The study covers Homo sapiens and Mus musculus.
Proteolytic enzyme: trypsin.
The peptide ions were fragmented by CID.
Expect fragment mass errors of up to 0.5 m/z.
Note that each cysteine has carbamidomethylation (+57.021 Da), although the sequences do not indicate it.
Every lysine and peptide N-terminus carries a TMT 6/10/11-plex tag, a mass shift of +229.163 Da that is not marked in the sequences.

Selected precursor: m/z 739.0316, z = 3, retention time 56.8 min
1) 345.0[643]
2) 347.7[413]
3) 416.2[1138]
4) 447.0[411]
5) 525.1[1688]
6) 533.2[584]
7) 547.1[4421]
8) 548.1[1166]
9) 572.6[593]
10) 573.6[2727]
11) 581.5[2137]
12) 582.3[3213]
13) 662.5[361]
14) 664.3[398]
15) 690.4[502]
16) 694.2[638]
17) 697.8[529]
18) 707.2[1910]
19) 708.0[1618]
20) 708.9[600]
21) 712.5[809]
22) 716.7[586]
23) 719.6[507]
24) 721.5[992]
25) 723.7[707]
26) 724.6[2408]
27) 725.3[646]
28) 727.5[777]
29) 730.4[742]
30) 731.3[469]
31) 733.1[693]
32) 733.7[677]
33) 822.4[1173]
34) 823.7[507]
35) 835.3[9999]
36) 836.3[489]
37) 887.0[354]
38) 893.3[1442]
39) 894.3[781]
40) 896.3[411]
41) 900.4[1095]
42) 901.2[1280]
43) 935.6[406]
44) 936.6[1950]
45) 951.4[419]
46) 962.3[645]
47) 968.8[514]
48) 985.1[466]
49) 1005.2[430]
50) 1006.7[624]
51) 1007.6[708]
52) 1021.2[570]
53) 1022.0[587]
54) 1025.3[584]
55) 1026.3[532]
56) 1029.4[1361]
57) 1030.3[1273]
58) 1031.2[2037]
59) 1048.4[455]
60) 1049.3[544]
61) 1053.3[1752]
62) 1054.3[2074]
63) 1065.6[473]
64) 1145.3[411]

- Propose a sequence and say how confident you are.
  DSDFQACPPPTPTRPGSR
Chance of being right: 0.99
Close rivals: n/a

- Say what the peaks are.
  416.2 is y4, 1065.6 is y10, 533.2 is y10²⁺, 582.3 is y11²⁺, 835.3 is y15²⁺, 345.0 is b1, 547.1 is b3, 694.2 is b4, 893.3 is b6, 1053.3 is b7, 900.4 is b14²⁺, 822.4 is b5 or b13²⁺, 548.1 is b3 M+1, 894.3 is b6 M+1

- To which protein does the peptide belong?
  Reticulon-4 receptor-like 2 (Rtn4rl2, Q7M6Z0, Mus musculus), residues 304 to 321.

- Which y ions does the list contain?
  y4, y10, y11 and y15.